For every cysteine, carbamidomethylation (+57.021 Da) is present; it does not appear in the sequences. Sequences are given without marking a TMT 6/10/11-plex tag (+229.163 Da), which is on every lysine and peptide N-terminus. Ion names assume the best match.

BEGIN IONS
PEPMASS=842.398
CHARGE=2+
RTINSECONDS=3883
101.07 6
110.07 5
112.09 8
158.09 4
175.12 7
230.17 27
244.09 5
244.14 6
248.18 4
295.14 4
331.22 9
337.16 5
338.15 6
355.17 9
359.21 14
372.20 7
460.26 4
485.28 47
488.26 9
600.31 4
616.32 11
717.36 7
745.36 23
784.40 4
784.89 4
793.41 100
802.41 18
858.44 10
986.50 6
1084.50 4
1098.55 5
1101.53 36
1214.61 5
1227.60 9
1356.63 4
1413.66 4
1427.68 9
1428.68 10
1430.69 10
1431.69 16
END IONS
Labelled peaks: y1 +R 175.12; b1 +E 359.21; b2 +E 488.26; b3 +Q 616.32; b4 +E 745.36; b5 +L 858.44; b6 +Q 986.50; b7 +D 1101.53; b8 +I 1214.61; y1-NH3 158.09; y2-H3PO4 244.14; y3-H3PO4 372.20; y4-H3PO4 485.28; y5-H3PO4 600.31; y9-H3PO4 1098.55; y10-H3PO4 1227.60; b7-NH3 1084.50; a1 331.22; a2 460.26; a4 717.36; parent-H3PO4²⁺ 793.41; int QD 244.09; imm(Q) 101.07; imm(R-NH3) 112.09; intact tag 230.17
Putative peptide: EEQELQDIQS(ph)R [near certain]
Modifications: phosphorylation on S10
Molecular formula: C63[13C]4H112N18[15N]O29P
Monoisotopic mass: 1682.7715 Da
Cleavages seen: 9 of 10
Stretches of unproven order: Q9-S10

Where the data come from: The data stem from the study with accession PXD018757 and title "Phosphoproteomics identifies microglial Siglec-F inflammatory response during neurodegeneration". The specimen is from Mus musculus. Conditions of this sample: method: TMT labelled, phosphopeptide enrichment, LC-MS/MS. Proteins were subjected to digestion with trypsin. Dissociation method: HCD.